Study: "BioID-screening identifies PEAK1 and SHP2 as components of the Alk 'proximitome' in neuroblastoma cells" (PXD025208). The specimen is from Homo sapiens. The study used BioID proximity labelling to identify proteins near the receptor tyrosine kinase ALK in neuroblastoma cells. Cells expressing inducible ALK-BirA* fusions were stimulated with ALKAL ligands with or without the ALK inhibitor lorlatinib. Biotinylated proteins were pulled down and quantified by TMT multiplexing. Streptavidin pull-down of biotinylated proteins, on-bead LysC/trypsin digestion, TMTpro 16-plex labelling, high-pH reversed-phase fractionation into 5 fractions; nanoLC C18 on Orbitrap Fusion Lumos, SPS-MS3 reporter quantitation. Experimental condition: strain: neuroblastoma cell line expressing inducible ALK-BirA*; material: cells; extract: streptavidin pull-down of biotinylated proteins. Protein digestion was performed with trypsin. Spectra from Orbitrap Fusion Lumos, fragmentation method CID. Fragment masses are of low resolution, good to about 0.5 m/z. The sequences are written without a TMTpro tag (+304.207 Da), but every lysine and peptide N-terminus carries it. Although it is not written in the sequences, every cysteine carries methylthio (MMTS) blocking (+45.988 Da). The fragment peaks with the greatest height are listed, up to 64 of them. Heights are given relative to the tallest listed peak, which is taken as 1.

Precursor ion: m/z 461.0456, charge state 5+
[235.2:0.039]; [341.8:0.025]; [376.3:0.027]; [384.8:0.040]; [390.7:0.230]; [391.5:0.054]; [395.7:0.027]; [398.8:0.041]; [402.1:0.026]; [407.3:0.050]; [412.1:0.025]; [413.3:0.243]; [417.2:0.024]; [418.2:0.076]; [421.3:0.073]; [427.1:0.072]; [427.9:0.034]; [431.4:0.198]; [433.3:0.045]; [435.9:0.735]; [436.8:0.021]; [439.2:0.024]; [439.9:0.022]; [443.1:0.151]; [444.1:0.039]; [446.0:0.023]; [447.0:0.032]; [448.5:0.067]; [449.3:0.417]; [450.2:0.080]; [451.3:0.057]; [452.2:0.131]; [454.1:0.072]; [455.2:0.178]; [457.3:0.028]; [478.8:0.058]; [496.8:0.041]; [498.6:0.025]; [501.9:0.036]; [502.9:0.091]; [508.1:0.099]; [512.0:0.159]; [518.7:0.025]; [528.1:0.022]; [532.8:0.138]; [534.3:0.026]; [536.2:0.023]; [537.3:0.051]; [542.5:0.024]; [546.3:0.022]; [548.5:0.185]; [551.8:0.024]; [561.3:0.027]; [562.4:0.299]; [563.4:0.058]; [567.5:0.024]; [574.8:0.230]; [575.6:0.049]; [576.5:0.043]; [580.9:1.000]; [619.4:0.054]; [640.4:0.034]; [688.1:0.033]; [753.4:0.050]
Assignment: SGLPHMHSQLEHRPSQR
Conf.: 99%
Modified residues: only the fixed ones | Chemical formula: C91[13C]7H158N32[15N]2O28S | Monoisotopic mass: 2300.1881 Da | Mass error: +1.5 ppm | Matched intensity: 50% | Backbone bonds with an ion: 6 of 16 | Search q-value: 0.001 | Source protein: Eukaryotic translation initiation factor 4E transporter (EIF4ENIF1, Q9NRA8) | Protein positions: 932-948 | Measured neutral mass: 2300.192 Da | Residues the ladder does not order: S1-G2, H5-H7, S8-Q9, L10-E11, H12-R17
Peak annotations: {"y6 2+": 390.7, "y10 3+": 413.3, "b2": 449.3, "b2 M+1": 450.2, "y7 2+ or b6-H2O 2+": 455.2, "y12 3+ or y8-H2O 2+": 502.9, "b11 3+": 508.1, "y8 2+": 512.0, "b7 2+": 532.8, "y13 3+": 548.5, "b3": 562.4, "b3 M+1": 563.4, "y14 3+": 580.9}